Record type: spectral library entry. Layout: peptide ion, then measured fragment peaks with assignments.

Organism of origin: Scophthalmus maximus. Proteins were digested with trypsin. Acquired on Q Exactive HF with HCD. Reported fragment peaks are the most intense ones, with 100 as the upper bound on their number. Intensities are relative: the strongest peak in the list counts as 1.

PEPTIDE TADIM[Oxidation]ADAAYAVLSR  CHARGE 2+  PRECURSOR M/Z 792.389
110.071 Th / 0.07
115.173 Th / 0.04
115.284 Th / 0.03
120.081 Th / 0.06
129.102 Th / 0.08
130.086 Th / 0.03
131.511 Th / 0.04
136.076 Th / 0.14 [Y immonium]
145.097 Th / 0.14 [a2]
147.113 Th / 0.07
159.092 Th / 0.03
173.092 Th / 0.18 [b2]
175.119 Th / 0.14 [y1]
180.101 Th / 0.08
200.140 Th / 0.03
201.124 Th / 0.15 [internal-LS]
219.080 Th / 0.08 [internal-M[Oxidation]A]
228.136 Th / 0.03
229.119 Th / 0.05 [internal-DI]
235.108 Th / 0.03 [internal-AY]
244.096 Th / 0.04
261.126 Th / 0.09 [internal-IM[Oxidation]]
262.151 Th / 0.13 [y2]
270.107 Th / 0.04 [b3-H2O]
288.119 Th / 0.87 [b3]
300.154 Th / 0.02 [internal-ADI]
334.108 Th / 0.06 [internal-M[Oxidation]AD]
360.158 Th / 0.02
373.209 Th / 0.18 [a4]
375.235 Th / 0.23 [y3]
376.154 Th / 0.11 [internal-DIM[Oxidation]]
383.197 Th / 0.03 [b4-H2O]
401.203 Th / 0.19 [b4]
435.155 Th / 0.06
447.192 Th / 0.07 [internal-ADIM[Oxidation]]
474.303 Th / 0.14 [y4]
476.181 Th / 0.03
484.243 Th / 0.04 [b5-CH4SO]
506.192 Th / 0.04
530.232 Th / 0.10 [b5-H2O]
545.341 Th / 0.20 [y5]
548.237 Th / 0.09 [b5]
555.279 Th / 0.04 [b6-CH4SO]
560.795 Th / 0.03
562.223 Th / 0.03
583.276 Th / 0.03
592.290 Th / 0.09 [y11++]
601.266 Th / 0.06 [b6-H2O]
616.836 Th / 0.04 [y12-CH4SO++]
619.280 Th / 0.06 [b6]
633.257 Th / 0.03
640.407 Th / 0.03
648.833 Th / 0.08 [y12++]
661.372 Th / 0.04
670.310 Th / 0.03
674.352 Th / 0.07
697.857 Th / 0.03
704.287 Th / 0.03
708.403 Th / 0.32 [y6]
734.302 Th / 0.07 [b7]
742.372 Th / 0.03
751.392 Th / 0.05
751.884 Th / 0.04
760.391 Th / 0.23 [precursor-CH4SO++]
777.915 Th / 0.02
779.441 Th / 0.35 [y7]
783.391 Th / 0.09 [precursor-H2O++]
787.324 Th / 0.03 [b8-H2O]
805.353 Th / 0.05
848.388 Th / 0.02
850.479 Th / 0.46 [y8]
856.433 Th / 0.02
858.365 Th / 0.03 [b9-H2O]
864.449 Th / 0.02
875.435 Th / 0.03
876.383 Th / 0.04 [b9]
927.463 Th / 0.02
965.505 Th / 0.62 [y9]
967.491 Th / 0.04
971.513 Th / 0.03
999.521 Th / 0.02
1013.503 Th / 0.03
1036.542 Th / 1.00 [y10]
1039.570 Th / 0.03
1055.566 Th / 0.04
1056.564 Th / 0.05
1092.557 Th / 0.02
1119.578 Th / 0.34 [y11-CH4SO]
1131.570 Th / 0.02
1137.568 Th / 0.03
1157.628 Th / 0.03
1165.567 Th / 0.02 [y11-H2O]
1183.577 Th / 0.72 [y11]
1193.575 Th / 0.03
1232.662 Th / 0.04 [y12-CH4SO]
1296.670 Th / 0.05 [y12]
1297.648 Th / 0.03
1309.640 Th / 0.03
1347.685 Th / 0.04 [y13-CH4SO]
1411.686 Th / 0.09 [y13]
Assignment confidence: near certain

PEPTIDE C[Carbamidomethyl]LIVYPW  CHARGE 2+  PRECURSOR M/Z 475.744
110.072 Th / 0.04
120.081 Th / 0.09
121.751 Th / 0.03
129.103 Th / 0.03
130.065 Th / 0.06
133.043 Th / 0.07 [a1]
135.637 Th / 0.03
136.076 Th / 0.25 [Y immonium]
152.664 Th / 0.03
159.092 Th / 0.13 [W immonium]
183.786 Th / 0.02
185.165 Th / 0.04 [internal-IV-CO]
188.071 Th / 0.27
205.097 Th / 0.23 [y1]
213.160 Th / 0.07 [internal-IV]
225.976 Th / 0.07
227.176 Th / 0.03 [internal-LI]
246.127 Th / 0.28 [a2]
274.122 Th / 0.40 [b2]
284.137 Th / 0.06 [y2-H2O]
302.150 Th / 1.00 [y2]
324.101 Th / 0.05
326.246 Th / 0.04 [internal-LIV]
332.157 Th / 0.03
359.213 Th / 0.06 [a3]
375.170 Th / 0.04
387.207 Th / 0.68 [b3]
387.267 Th / 0.05
388.149 Th / 0.03
392.166 Th / 0.04
423.169 Th / 0.11
437.190 Th / 0.09
445.245 Th / 0.04
458.283 Th / 0.05 [a4]
465.212 Th / 0.05 [y3]
484.418 Th / 0.03
486.273 Th / 0.28 [b4]
505.249 Th / 0.07
522.278 Th / 0.03
536.255 Th / 0.07
544.941 Th / 0.03
550.272 Th / 0.03
604.320 Th / 0.03
621.347 Th / 0.06 [a5]
649.338 Th / 0.06 [b5]
Assignment confidence: very likely

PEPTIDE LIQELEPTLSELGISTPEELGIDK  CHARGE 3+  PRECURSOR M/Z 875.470
110.071 Th / 0.04
120.080 Th / 0.06
120.952 Th / 0.04
129.102 Th / 0.05 [y1-H2O]
136.075 Th / 0.06
143.118 Th / 0.07 [internal-LG-CO]
147.113 Th / 0.06 [y1]
171.113 Th / 0.07 [internal-LG]
181.098 Th / 0.03 [internal-PT-H2O]
199.071 Th / 0.06 [internal-SE-H2O]
199.108 Th / 0.04 [internal-PT]
199.180 Th / 0.21 [a2]
201.124 Th / 0.03 [internal-LS]
217.081 Th / 0.07 [internal-SE]
227.176 Th / 0.15 [b2]
243.134 Th / 0.06 [internal-EL]
258.108 Th / 0.10 [internal-QE]
262.140 Th / 0.12 [y2]
354.165 Th / 0.05
355.234 Th / 0.14 [b3]
356.147 Th / 0.07 [internal-PEE]
371.189 Th / 0.10 [internal-IQE]
381.214 Th / 0.06
387.187 Th / 0.05 [internal-SELG]
423.224 Th / 0.04
432.245 Th / 0.19 [y4]
450.737 Th / 0.19 [y8++]
483.214 Th / 0.03
484.278 Th / 0.23 [b4]
485.274 Th / 0.07
492.254 Th / 0.07 [y9-H2O++]
500.232 Th / 0.08 [internal-QELE]
501.263 Th / 0.07 [y9++]
510.252 Th / 0.14
510.788 Th / 0.05
526.252 Th / 0.04 [internal-PEELG]
528.266 Th / 0.11 [internal-PTLSE]
545.330 Th / 0.11 [y5]
553.807 Th / 0.03
554.313 Th / 0.05
569.374 Th / 0.06
597.362 Th / 0.23 [b5]
613.321 Th / 0.12
618.328 Th / 0.04
618.834 Th / 0.04
621.293 Th / 0.04
639.315 Th / 0.08
641.352 Th / 0.10 [internal-PTLSEL]
657.309 Th / 0.05
674.373 Th / 0.10 [y6]
680.365 Th / 0.07
698.378 Th / 0.18
709.381 Th / 0.03 [b6-NH3]
712.394 Th / 0.05
726.404 Th / 0.48 [b6]
752.387 Th / 0.04
754.353 Th / 0.06
770.400 Th / 0.04
783.455 Th / 0.05
791.404 Th / 0.04
803.417 Th / 0.04 [y7]
809.410 Th / 0.05
811.449 Th / 0.13
827.417 Th / 0.07
866.458 Th / 0.03
880.463 Th / 0.07
882.469 Th / 0.06
898.485 Th / 0.05
900.467 Th / 1.00 [y8]
906.489 Th / 0.07 [b8-H2O]
924.497 Th / 0.14 [b8]
932.495 Th / 0.05
940.498 Th / 0.05
941.504 Th / 0.06
950.005 Th / 0.04 [y18++]
981.512 Th / 0.03
1001.514 Th / 0.43 [y9]
1003.532 Th / 0.05
1009.512 Th / 0.05
1019.583 Th / 0.06 [b9-H2O]
1027.494 Th / 0.05
1035.501 Th / 0.12
1037.592 Th / 0.12 [b9]
1052.526 Th / 0.11
1070.550 Th / 0.07
1088.547 Th / 0.93 [y10]
1106.612 Th / 0.07 [b10-H2O]
1107.601 Th / 0.04 [b10-NH3]
1124.608 Th / 0.06 [b10]
1197.614 Th / 0.05
1201.633 Th / 0.18 [y11]
1222.632 Th / 0.07
1235.654 Th / 0.09 [b11-H2O]
1240.641 Th / 0.04 [y12-H2O]
1253.657 Th / 0.12 [b11]
1258.653 Th / 0.56 [y12]
1371.731 Th / 0.09 [y13]
1405.756 Th / 0.05 [b13-H2O]
1423.766 Th / 0.15 [b13]
1587.827 Th / 0.03 [y15]
Assignment confidence: near certain